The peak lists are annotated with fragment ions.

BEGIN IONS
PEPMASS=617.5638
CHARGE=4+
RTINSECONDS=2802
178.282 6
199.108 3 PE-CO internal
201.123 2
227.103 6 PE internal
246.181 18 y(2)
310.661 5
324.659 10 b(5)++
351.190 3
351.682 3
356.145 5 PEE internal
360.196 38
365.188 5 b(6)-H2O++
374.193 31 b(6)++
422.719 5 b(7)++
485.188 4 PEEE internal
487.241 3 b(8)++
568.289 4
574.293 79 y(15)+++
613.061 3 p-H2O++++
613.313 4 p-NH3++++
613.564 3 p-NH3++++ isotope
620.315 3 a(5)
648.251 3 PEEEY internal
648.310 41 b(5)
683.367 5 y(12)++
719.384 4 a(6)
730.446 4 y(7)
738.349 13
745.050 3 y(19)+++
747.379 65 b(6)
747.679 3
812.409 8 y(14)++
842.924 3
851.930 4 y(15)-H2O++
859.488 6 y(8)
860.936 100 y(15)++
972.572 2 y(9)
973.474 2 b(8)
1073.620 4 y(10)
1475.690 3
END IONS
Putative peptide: SFRQEVPEEEYTIELGKADVK
Confidence: confident, 99%
Elemental formula: C109H171N27O38; Error: -0.7 ppm; Intensity explained: 84%; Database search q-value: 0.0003; Protein: Pyruvate dehydrogenase E1 component subunit beta (pdhB, P21882); Precursor neutral mass: 2466.226 Da

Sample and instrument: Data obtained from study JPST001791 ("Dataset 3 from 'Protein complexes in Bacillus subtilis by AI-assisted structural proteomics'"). The sample was obtained from Bacillus subtilis subsp. subtilis str. 168. Recorded for this sample: strain: 168; material: cells, soluble proteome; treatment: in-cell crosslinking with DSSO; extract: crosslinked peptides enriched by cation exchange and size exclusion chromatography. Digestion protease: trypsin. Analysis was carried out on Orbitrap Fusion Lumos.